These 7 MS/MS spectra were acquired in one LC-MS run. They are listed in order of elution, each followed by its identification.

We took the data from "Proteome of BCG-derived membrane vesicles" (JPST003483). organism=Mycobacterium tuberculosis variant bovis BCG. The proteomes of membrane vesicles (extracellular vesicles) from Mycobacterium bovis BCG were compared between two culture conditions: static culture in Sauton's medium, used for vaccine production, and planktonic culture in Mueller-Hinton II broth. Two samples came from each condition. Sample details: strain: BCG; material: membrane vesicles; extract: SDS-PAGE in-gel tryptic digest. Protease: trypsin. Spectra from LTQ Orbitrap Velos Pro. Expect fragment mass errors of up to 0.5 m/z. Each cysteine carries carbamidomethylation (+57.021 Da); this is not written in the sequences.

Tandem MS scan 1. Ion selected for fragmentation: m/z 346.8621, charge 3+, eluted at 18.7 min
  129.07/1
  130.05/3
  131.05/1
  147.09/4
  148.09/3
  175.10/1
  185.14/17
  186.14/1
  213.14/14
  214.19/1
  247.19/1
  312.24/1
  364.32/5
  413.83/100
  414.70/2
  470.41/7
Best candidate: VIVSAAHADR
How sure: probable
Lower-ranked matches: none
Molecular formula: C44H75N15O14
Peaks accounted for:
a2 185.14
b2 213.14
y7²⁺ 364.32
y8²⁺ 413.83

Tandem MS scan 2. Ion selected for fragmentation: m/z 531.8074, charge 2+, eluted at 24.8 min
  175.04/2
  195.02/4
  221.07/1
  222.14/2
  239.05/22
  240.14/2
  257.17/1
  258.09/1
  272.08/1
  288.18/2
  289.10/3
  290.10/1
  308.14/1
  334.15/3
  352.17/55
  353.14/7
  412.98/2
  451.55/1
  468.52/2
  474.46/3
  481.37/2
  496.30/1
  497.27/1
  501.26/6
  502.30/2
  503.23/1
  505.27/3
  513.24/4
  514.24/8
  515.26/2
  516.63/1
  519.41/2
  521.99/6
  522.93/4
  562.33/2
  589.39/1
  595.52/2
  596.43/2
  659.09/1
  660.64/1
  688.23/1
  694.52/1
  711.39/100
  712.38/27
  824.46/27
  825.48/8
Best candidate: THLPIPSAAR
How sure: confident
Lower-ranked matches: none
Molecular formula: C47H79N15O13
Peaks accounted for:
b2 239.05
b3-H2O 334.15
b3 352.17
b3 13C 353.14
y5 501.26
y5 13C 502.30
b5 562.33
y6-H2O 596.43
y7 711.39
y7 13C 712.38
y8 824.46
y8 13C 825.48

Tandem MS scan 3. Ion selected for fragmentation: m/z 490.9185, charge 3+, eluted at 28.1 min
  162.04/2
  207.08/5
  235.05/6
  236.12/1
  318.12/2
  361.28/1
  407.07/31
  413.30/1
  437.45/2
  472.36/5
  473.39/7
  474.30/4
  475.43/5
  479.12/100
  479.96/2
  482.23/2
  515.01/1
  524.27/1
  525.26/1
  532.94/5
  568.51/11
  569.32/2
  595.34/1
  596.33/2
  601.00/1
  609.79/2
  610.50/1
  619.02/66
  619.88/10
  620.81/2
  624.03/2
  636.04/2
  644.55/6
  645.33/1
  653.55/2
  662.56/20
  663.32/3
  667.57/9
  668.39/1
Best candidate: FSTADAYLKPAMR
How sure: confident
Lower-ranked matches: none
Molecular formula: C66H103N17O19S
Peaks accounted for:
a2 207.08
b2 235.05
b4 407.07
y8²⁺ 475.43
y9²⁺ 532.94
y10²⁺ 568.51
y11²⁺ 619.02
y12²⁺ 662.56

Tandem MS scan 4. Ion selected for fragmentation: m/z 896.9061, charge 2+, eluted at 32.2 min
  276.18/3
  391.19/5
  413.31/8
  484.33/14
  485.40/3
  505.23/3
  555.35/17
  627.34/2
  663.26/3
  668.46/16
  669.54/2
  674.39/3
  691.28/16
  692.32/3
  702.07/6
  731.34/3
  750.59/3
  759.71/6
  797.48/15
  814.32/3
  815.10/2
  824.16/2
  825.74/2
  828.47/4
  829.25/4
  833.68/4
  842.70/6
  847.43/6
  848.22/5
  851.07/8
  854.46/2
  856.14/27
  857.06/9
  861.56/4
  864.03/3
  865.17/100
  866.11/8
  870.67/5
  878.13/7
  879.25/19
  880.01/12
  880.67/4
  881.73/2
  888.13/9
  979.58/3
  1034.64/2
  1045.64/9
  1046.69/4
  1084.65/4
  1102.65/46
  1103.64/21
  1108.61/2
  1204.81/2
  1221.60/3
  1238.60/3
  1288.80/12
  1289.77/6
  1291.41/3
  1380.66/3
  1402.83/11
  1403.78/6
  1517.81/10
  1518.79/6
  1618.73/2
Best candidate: M(ox)QDNWGFTELAAHTR
How sure: confident
Lower-ranked matches: none
Molecular formula: C77H113N23O25S
Peaks accounted for:
b3 391.19
y3 413.31
y4 484.33
y4 13C 485.40
b4 505.23
y5 555.35
a5 663.26
y6 668.46
y6 13C 669.54
b5-NH3 674.39
b5 691.28
b5 13C 692.32
y12²⁺ 702.07
b6-NH3 731.34
y7 797.48
y8-H2O 880.67
y8-H2O 13C 881.73
precursor-H2O²⁺ 888.13
b8-NH3 979.58
y9 1045.64
y9 13C 1046.69
y10-H2O 1084.65
y10 1102.65
y10 13C 1103.64
b9-NH3 1108.61
b10-NH3 1221.60
b10 1238.60
y11 1288.80
y11 13C 1289.77
b12 1380.66
y12 1402.83
y12 13C 1403.78
y13 1517.81
y13 13C 1518.79
b14 1618.73

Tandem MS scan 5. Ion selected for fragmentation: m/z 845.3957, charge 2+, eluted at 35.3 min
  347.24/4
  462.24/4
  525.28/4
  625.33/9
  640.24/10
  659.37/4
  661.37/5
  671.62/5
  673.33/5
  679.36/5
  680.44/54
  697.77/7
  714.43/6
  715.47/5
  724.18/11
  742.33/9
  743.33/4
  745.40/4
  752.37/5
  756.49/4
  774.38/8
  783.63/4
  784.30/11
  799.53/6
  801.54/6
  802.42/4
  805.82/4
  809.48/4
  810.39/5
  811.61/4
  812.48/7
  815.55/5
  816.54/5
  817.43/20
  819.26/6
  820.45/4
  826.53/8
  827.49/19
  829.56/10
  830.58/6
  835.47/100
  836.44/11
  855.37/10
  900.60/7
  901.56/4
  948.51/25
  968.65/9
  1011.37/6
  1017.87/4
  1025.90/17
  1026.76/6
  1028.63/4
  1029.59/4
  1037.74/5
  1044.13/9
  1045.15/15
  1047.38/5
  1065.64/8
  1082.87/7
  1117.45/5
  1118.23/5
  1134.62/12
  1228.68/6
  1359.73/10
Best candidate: DAGSPQWLPIYDDGR
How sure: confident
Lower-ranked matches: none
Molecular formula: C75H108N20O25
Peaks accounted for:
y3 347.24
y4 462.24
y5 625.33
y11²⁺ 680.44
y12²⁺ 724.18
b7 742.33
b7 13C 743.33
y13²⁺ 752.37
y7-H2O 817.43
a8 827.49
y7 835.47
b8 855.37
y8 948.51
b10 1065.64
y9 1134.62
b11 1228.68
y11 1359.73

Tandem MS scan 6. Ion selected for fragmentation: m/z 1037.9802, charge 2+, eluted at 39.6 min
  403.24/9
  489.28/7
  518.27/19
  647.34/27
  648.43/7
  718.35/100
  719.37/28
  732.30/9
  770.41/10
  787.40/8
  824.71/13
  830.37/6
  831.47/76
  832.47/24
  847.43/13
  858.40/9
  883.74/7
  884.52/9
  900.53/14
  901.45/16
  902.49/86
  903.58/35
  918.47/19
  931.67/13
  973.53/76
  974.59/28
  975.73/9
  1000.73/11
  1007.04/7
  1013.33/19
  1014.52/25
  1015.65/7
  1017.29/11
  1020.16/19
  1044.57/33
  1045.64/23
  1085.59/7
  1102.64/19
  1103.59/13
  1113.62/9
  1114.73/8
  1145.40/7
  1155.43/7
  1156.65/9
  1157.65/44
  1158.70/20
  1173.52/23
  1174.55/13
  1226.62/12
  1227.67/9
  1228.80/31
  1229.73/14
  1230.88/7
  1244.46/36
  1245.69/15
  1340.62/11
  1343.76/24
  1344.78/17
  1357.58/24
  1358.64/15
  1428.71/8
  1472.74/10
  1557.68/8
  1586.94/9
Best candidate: LMDENEDAIAAALAEDLDR
How sure: confident
Lower-ranked matches: none
Molecular formula: C85H139N23O35S
Peaks accounted for:
y3 403.24
b4 489.28
y4 518.27
y5 647.34
y5 13C 648.43
y6 718.35
y6 13C 719.37
b6 732.30
b7-NH3 830.37
y7 831.47
y7 13C 832.47
b7 847.43
y16²⁺ 858.40
y8-H2O 884.52
b8-NH3 901.45
y8 902.49
y8 13C 903.58
b8 918.47
y9 973.53
y9 13C 974.59
b9-NH3 1014.52
b9-NH3 13C 1015.65
y10 1044.57
y10 13C 1045.64
b10-NH3 1085.59
b10 1102.64
b10 13C 1103.59
b11-H2O 1155.43
y11 1157.65
y11 13C 1158.70
b11 1173.52
b11 13C 1174.55
b12-H2O 1226.62
b12-H2O 13C 1227.67
y12 1228.80
y12 13C 1229.73
b12 1244.46
b13-NH3 1340.62
y13 1343.76
y13 13C 1344.78
b13 1357.58
b13 13C 1358.64
b14 1428.71
y14 1472.74
b15 1557.68
y15 1586.94

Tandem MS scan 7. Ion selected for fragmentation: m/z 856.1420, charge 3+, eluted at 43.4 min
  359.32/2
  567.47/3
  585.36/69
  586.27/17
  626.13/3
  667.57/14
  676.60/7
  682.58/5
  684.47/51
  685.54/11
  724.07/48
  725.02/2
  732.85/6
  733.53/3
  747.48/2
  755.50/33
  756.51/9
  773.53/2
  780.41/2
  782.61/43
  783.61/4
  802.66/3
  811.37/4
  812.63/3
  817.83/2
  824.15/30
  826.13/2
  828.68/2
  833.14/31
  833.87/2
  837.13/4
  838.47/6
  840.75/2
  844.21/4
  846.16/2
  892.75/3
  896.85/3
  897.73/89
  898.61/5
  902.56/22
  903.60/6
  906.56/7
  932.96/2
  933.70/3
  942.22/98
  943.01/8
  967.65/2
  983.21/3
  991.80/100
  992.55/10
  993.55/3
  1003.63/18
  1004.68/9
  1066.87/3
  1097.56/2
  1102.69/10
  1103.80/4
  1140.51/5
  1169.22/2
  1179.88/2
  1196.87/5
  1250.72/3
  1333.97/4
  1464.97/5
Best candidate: IPVASVDPITADATLVTFAVPEALR
How sure: confident
Lower-ranked matches: none
Molecular formula: C117H192N28O36
Peaks accounted for:
y3 359.32
y5 585.36
y5 13C 586.27
b13²⁺ 626.13
b14-H2O²⁺ 667.57
b14²⁺ 676.60
y6 684.47
y6 13C 685.54
b15-H2O²⁺ 724.07
b15²⁺ 732.85
y7 755.50
y7 13C 756.51
b16-H2O²⁺ 773.53
b16²⁺ 782.61
b17-H2O²⁺ 824.15
b17²⁺ 833.14
b18-H2O²⁺ 897.73
y8 902.56
y8 13C 903.60
b18²⁺ 906.56
b19²⁺ 942.22
b20²⁺ 991.80
y9 1003.63
y9 13C 1004.68
y10 1102.69
y10 13C 1103.80
b24²⁺ 1196.87
b13 1250.72
b15 1464.97